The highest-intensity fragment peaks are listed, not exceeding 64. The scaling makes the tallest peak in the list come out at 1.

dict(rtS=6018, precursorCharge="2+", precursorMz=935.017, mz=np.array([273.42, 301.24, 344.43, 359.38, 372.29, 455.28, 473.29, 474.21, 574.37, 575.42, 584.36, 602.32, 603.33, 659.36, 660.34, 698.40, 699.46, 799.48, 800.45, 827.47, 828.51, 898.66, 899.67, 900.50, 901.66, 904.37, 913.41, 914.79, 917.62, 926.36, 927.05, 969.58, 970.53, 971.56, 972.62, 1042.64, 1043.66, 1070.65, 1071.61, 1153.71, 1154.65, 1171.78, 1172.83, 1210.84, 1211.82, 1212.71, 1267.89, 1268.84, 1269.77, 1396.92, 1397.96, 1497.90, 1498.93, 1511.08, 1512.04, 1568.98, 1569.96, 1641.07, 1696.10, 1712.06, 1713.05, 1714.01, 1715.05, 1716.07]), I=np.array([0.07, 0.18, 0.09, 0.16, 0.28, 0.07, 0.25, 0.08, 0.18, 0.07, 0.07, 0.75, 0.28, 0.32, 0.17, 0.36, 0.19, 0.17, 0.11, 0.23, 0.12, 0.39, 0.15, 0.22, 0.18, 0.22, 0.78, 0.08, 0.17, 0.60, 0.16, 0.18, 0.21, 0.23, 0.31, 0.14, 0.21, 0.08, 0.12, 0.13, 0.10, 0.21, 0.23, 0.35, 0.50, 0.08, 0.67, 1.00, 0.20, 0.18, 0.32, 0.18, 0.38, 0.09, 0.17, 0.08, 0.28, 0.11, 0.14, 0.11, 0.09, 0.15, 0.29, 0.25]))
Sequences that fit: {"[TMT6plex]-AATEGPAAATTPLEALR": "99%"}
Mods: a TMT 6/10/11-plex tag on the N-terminus; Calculated monoisotopic mass: 1868.0206 Da; Explained intensity: 61%; Backbone bonds with an ion: 12 of 16; Neutral mass: 1868.019 Da
Fragment assignments:
| m/z | ion |
|---|---|
| 273.42 | a1 |
| 301.24 | b1 |
| 359.38 | y3 |
| 372.29 | b2 |
| 455.28 | b3-H2O |
| 473.29 | b3 |
| 474.21 | b3 iso1 |
| 574.37 | a4 |
| 602.32 | b4 |
| 603.33 | b4 iso1 |
| 659.36 | b5 |
| 660.34 | b5 iso1 |
| 698.40 | y6 |
| 699.46 | y6 iso1 |
| 799.48 | y7 |
| 800.45 | y7 iso1 |
| 827.47 | b7 |
| 828.51 | b7 iso1 |
| 898.66 | b8 |
| 899.67 | b8 iso1 |
| 900.50 | y8 |
| 926.36 | prec-H2O²⁺ |
| 969.58 | b9 |
| 971.56 | y9 |
| 1042.64 | y10 |
| 1070.65 | b10 |
| 1153.71 | b11-H2O |
| 1154.65 | b11-H2O iso1 |
| 1171.78 | b11 |
| 1210.84 | y12 |
| 1267.89 | y13 |
| 1268.84 | b12 |
| 1269.77 | b12 iso1 |
| 1396.92 | y14 |
| 1497.90 | y15 |
| 1568.98 | y16 |

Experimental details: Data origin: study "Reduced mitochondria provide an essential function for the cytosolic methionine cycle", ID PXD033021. Sample: Paratrimastix pyriformis. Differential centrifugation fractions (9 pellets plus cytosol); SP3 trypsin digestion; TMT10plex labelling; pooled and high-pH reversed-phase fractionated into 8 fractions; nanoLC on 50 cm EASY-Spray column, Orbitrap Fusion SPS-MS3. Recorded for this sample: material: cells; tmt channels: differential centrifugation subcellular fractions (LOPIT). Proteolysis: trypsin. The measurements used Orbitrap Fusion as the mass spectrometer and CID for fragmentation. Fragment m/z values are accurate only to about 0.5.